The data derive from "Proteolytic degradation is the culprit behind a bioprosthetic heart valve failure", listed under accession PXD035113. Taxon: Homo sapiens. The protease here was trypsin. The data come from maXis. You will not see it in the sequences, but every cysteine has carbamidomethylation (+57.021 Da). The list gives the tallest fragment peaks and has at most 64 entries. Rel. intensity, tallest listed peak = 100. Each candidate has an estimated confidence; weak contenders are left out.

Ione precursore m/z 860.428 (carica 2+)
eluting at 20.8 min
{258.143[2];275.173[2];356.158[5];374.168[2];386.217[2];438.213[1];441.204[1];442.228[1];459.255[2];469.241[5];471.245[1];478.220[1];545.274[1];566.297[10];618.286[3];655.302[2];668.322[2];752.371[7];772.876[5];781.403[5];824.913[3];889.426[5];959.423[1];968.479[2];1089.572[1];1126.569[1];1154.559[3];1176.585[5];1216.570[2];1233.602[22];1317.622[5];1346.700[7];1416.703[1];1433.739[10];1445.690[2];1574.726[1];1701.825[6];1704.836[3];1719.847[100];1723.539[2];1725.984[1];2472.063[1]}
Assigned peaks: 275.173 -> y2 +QK | 566.297 -> y4 +YQ | 752.371 -> y5 +W | 889.426 -> y6 +H | 545.274 -> y8 2+ +SL | 1176.585 -> y9 +S | 1233.602 -> y10 +G | 1346.700 -> y11 +I | 1433.739 -> y12 +S | 781.403 -> y13 2+ +Q | 824.913 -> y14 2+ +S | 374.168 -> b4 | 968.479 -> b10 | 1154.559 -> b11 +W | 1317.622 -> b12 +Y | 1445.690 -> b13 +Q | 258.143 -> y2-NH3 | 1216.570 -> y10-NH3 | 1416.703 -> y12-NH3 | 772.876 -> y13-NH3 2+ | 356.158 -> b4-H2O | 469.241 -> b5-H2O | 1126.569 -> a11 | 1719.847 -> p
Interpretation: ASQSIGSSLHWYQQK (99%)
Monoisotopic mass: 1718.8376 Da
Matched intensity: 87%
Observed mass: 1718.841 Da
Stretches of unproven order: S8-L9, Q14-K15